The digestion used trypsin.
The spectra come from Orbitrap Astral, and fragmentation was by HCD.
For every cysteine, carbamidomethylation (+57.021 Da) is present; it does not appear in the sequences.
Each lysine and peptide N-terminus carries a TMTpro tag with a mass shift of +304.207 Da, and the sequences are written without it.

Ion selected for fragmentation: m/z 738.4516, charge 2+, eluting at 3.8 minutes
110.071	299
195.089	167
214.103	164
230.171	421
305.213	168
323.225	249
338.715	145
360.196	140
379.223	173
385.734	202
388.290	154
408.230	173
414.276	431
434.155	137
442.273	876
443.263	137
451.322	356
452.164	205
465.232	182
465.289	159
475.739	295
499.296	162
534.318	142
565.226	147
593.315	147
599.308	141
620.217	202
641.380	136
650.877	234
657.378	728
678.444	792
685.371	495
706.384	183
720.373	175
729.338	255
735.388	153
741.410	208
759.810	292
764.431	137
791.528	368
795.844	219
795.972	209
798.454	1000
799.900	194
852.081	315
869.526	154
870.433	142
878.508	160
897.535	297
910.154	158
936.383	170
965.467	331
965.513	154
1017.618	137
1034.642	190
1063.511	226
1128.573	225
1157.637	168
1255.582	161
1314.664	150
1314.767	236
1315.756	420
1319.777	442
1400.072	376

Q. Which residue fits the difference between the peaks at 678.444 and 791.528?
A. That is a gap of 113.084, so it matches leucine or isoleucine (L/I) (residue mass 113.084).

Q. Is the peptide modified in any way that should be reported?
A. None.

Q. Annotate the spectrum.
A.
451.32 y1+
678.44 y3+
791.53 y4+
1034.64 y6+
442.27 b1+
499.30 b2+
685.37 b3+
798.45 b4+
897.54 b5+
1017.62 y6-NH3+
414.28 a1+
657.38 a3+
869.53 a5+
110.07 imm. H
305.21 intact tag

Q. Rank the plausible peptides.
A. HGWIVQK
Reliability: probable
Runners-up: none